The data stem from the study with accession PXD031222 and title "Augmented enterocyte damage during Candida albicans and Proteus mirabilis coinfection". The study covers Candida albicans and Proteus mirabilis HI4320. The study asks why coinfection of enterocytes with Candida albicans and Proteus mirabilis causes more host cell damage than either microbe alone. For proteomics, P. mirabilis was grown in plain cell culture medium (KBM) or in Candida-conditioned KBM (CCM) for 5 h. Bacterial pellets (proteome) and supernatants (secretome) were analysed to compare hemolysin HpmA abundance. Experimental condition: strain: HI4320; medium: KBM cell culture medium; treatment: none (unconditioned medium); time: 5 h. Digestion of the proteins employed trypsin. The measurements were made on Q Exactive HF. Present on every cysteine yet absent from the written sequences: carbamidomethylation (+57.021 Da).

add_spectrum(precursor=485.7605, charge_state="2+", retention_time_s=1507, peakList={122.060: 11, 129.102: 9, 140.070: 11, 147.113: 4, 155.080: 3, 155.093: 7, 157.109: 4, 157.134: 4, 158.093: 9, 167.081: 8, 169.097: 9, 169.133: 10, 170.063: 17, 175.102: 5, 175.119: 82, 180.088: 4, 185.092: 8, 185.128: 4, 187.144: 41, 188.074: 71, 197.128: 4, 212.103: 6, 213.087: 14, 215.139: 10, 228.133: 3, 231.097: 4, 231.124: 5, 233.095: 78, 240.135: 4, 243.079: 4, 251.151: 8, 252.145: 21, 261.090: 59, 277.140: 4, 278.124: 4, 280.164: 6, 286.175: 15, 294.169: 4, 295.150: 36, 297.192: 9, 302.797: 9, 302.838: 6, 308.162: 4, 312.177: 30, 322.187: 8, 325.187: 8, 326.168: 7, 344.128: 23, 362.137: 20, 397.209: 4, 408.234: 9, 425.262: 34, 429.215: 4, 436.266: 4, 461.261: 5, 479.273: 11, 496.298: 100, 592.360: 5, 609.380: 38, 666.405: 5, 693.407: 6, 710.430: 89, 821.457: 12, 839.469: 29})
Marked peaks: y1 (175.119), y2 (312.177), y3 (425.262), y4 (496.298), y5 (609.380), y6 (710.430), y7 (839.469), b2 (261.090), b3 (362.137), y1-18 (157.109), y1-17 (158.093), y2-18 (294.169), y2-17 (295.150), y3-17 (408.234), y4-17 (479.273), y5-17 (592.360), y6-17 (693.407), y7-18 (821.457), b2-18 (243.079), b3-18 (344.128), a2 (233.095), internal IA-28 (157.134), internal IA (185.128), internal TI-28 (187.144), internal TI-18 (197.128), internal ET-18 (213.087), internal TI (215.139), internal ET (231.097), internal IH (251.151), internal TIA (286.175), internal AIH (322.187)
Proposed peptides:
1. METIAIHR, probability 99%
Modifications: none
Chemical formula: C41H71N13O12S
Monoisotopic mass: 969.5066 Da
Explained intensity: 73%
Bond coverage: 7 of 7
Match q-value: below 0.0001
Source protein: Large ribosomal subunit protein uL22 (rplV, B4F1I9)
Location: 1-8
Protein's organism: Proteus mirabilis
Order not fixed by the main ion series: none